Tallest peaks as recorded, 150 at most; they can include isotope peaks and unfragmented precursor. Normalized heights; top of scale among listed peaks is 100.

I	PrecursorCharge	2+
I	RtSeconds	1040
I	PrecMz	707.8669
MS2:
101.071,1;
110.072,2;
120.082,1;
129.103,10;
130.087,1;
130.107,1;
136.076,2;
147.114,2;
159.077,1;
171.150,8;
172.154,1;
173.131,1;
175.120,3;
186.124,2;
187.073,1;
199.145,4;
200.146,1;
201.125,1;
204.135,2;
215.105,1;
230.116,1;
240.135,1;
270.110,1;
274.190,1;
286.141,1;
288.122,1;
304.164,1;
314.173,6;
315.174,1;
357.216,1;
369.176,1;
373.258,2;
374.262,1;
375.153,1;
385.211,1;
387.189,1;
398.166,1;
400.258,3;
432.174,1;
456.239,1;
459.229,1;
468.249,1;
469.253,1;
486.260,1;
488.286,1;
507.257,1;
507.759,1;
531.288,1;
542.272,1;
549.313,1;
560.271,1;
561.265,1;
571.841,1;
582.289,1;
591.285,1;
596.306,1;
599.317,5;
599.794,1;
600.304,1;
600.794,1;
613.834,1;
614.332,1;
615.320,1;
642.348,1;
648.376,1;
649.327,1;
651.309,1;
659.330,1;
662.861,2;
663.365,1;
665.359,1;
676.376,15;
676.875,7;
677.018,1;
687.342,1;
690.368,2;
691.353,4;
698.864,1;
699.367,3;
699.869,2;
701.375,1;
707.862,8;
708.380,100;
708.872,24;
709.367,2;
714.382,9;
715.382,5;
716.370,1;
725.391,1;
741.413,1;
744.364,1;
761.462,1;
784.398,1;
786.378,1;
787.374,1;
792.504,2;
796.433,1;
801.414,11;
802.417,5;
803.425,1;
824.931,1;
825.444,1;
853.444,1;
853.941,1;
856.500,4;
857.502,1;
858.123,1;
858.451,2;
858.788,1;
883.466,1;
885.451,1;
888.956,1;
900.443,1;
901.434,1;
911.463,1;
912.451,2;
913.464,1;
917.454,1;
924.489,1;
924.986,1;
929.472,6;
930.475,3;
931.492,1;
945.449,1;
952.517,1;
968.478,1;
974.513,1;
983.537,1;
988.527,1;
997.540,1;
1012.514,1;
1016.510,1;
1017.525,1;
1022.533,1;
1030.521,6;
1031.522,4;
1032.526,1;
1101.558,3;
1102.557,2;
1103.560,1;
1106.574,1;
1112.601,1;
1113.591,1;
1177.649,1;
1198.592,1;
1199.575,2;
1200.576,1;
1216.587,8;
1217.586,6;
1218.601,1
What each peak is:
  101.071 imm. Q
  159.077 int. DA-CO
  171.150 a2
  172.154 a2 isotope
  175.120 y1
  187.073 int. DA
  199.145 b2
  215.105 int. VD
  230.116 int. TQ
  270.110 int. DAT-H2O
  274.190 y2
  286.141 int. VDA
  288.122 int. DAT
  314.173 b3
  315.174 b3 isotope
  357.216 a4
  373.258 y3
  374.262 y3 isotope
  385.211 b4
  387.189 int. VDAT
  456.239 y8-H2O^2+
  468.249 b5-H2O
  469.253 b5-H2O isotope
  486.260 b5
  488.286 y4
  596.306 b6-H2O
  599.317 y5-H2O
  599.794 y11-H2O^2+
  600.304 y5-NH3
  649.327 y12-H2O^2+
  698.864 prec-H2O^2+
  707.862 prec^2+
  714.382 y6
  715.382 y6 isotope
  801.414 y7
  802.417 y7 isotope
  803.425 y7 2nd isotope
  911.463 y8-H2O
  912.451 y8-NH3
  929.472 y8
  930.475 y8 isotope
  1012.514 y9-H2O
  1030.521 y9
  1031.522 y9 isotope
  1032.526 y9 2nd isotope
  1101.558 y10
  1102.557 y10 isotope
  1103.560 y10 2nd isotope
  1216.587 y11
  1217.586 y11 isotope
Proposed sequence: VVDATQSPEDVVR, 99%
Precursor error: +6.6 ppm | Explained intensity: 35% | Bonds covered: 10 of 12 | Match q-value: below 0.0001 | Protein match: Thymidylate kinase (tmk, Q72A57) | Location: 187-199 | Species: Nitratidesulfovibrio vulgaris | Order not shown by the fragments: P8-E9

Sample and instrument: The study covers Nitratidesulfovibrio vulgaris str. Hildenborough and Methanococcus maripaludis S2. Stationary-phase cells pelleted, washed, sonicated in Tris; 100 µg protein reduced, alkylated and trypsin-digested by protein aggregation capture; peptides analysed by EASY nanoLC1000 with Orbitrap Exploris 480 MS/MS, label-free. Sample conditions: material: whole cells; medium: CCMA medium, anaerobic, 37 °C; time: stationary phase. Digest: trypsin. Data were collected with HCD fragmentation on Orbitrap Exploris 480.